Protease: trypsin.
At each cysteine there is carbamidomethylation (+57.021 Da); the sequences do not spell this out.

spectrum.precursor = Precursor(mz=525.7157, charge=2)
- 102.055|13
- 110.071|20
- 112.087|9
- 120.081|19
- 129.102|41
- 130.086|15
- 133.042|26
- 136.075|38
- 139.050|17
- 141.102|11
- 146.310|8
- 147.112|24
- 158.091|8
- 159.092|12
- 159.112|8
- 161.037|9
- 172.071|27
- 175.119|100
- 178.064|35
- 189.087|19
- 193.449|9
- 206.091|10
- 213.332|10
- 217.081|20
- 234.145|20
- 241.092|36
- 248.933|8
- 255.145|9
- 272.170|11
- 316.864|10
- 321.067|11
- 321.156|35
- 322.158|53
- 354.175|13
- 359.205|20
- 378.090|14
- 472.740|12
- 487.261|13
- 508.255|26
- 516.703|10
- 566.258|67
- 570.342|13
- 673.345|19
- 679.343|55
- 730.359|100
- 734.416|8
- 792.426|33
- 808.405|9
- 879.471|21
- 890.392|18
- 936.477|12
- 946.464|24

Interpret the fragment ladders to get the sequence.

Precursor neutral mass is 1049.417 Da (m/z 525.7157, charge state 2+).

Series: y; read from: C-terminus; start: water plus a proton (19.018):
y1 175.119: +156.101 = R
y2 272.170: +97.051 = P
y3 359.205: +87.035 = S
y4 487.261: +128.056 = Q
y5 673.345: +186.084 = W
y6 730.359: +57.014 = G
y7 890.392: +160.033 = C(+57.02)
Intact peptide (MH+) less the final y ion: 160.03 = C(+57.02)

b ions: N-terminus first, starting mass one proton (1.007):
b2 321.067: +320.060 = perhaps C(+57.02) + C(+57.02)
b3 378.090: +57.023 = G

Answer: the peptide is CCGWQSPR, with calculated mass 1049.417 Da.

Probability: 99%
Fragment ions:
imm R-NH3: 112.087
a1: 133.042
y1-NH3: 158.091
imm W: 159.092
y1: 175.119
y2-NH3: 255.145
y2: 272.170
b2: 321.067
y3: 359.205
b3: 378.090
y4: 487.261
p-H2O²⁺: 516.703
y5: 673.345
y6: 730.359
y7: 890.392
Looks chimeric with: NGSLICTASK (2+), giving y1 147.112, b2 172.071, y2 234.145, y5 566.258, y6 679.343, y7 792.426, y9 936.477